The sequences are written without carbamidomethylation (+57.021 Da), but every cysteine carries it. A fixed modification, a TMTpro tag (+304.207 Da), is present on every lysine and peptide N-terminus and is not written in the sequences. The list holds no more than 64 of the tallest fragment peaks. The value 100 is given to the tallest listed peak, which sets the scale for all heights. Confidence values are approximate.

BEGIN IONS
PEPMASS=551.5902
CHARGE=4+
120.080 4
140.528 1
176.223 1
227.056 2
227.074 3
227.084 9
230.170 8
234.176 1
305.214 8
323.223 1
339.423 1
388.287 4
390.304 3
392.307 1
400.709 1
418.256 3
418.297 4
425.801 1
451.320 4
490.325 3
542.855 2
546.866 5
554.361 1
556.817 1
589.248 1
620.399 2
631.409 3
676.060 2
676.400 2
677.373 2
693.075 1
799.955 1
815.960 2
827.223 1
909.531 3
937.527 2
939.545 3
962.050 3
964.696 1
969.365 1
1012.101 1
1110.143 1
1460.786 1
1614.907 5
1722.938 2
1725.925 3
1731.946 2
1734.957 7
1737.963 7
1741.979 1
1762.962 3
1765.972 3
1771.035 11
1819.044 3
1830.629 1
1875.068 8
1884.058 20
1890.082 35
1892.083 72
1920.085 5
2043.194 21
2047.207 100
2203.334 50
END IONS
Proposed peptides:
1. IKELFENNRK (very likely)
Elemental formula: C81[13C]21H170N20[15N]6O26
Monoisotopic mass: 2202.3306 Da
Precursor error: +0.5 ppm
Explained intensity: 19%
Ion assignments:
| m/z | ion |
|---|---|
| 451.320 | y1 +K |
| 418.256 | y4 2+ +NNR |
| 677.373 | y8 2+ |
| 418.297 | b1 +I |
| 425.801 | b2 2+ +K |
| 490.325 | b3 2+ +E |
| 546.866 | b4 2+ +L |
| 620.399 | b5 2+ +F |
| 390.304 | a1 |
| 2203.334 | p |
| 120.080 | immonium F |
| 305.214 | intact tag |

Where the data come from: Digestion of the proteins employed trypsin. Data were collected on Orbitrap Exploris 480. Multiply charged fragments may be listed at their singly charged m/z, since the data were charge-deconvoluted.